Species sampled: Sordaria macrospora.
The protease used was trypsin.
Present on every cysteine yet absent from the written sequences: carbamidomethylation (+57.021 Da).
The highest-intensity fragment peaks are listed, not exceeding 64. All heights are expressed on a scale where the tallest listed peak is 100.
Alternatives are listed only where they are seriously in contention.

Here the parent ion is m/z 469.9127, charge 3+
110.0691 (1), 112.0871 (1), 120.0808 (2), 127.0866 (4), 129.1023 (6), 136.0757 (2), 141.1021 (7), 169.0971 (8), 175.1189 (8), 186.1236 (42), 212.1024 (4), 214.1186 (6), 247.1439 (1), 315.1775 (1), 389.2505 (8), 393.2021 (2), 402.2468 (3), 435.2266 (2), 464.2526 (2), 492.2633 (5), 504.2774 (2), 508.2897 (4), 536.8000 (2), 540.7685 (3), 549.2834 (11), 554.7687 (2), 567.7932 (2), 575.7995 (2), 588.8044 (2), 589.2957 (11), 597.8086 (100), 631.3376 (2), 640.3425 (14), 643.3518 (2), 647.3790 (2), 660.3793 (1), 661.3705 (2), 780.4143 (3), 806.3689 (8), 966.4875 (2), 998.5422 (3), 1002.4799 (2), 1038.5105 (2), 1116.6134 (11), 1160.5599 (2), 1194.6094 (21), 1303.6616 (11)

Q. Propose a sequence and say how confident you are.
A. NVPNWHRDLTR - almost certain, 99%

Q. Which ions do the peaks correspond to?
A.
175.1189,y1
389.2505,y3
504.2774,y4
660.3793,y5
492.2633,y7 2+
549.2834,y8 2+
1194.6094,y9
597.8086,y9 2+
214.1186,b2
643.3518,y5-NH3
780.4143,y6-NH3
966.4875,y7-NH3
540.7685,y8-NH3 2+
588.8044,y9-H2O 2+
589.2957,y9-NH3 2+
186.1236,a2
212.1024,int. PN
806.3689,int. PNWHRD
110.0691,imm. H
112.0871,imm. R-NH3

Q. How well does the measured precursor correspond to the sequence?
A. The calculated m/z is 469.9129, so the error is -0.3 ppm.

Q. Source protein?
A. GTP-binding nuclear protein (SMACR_04844, A0A8S8ZV73), residues 95 to 105 (other genes whose proteins hold it: 1).

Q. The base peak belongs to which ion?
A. The m/z 597.8086 peak is y9 2+, meaning the last 9 residues (PNWHRDLTR), charge 2+.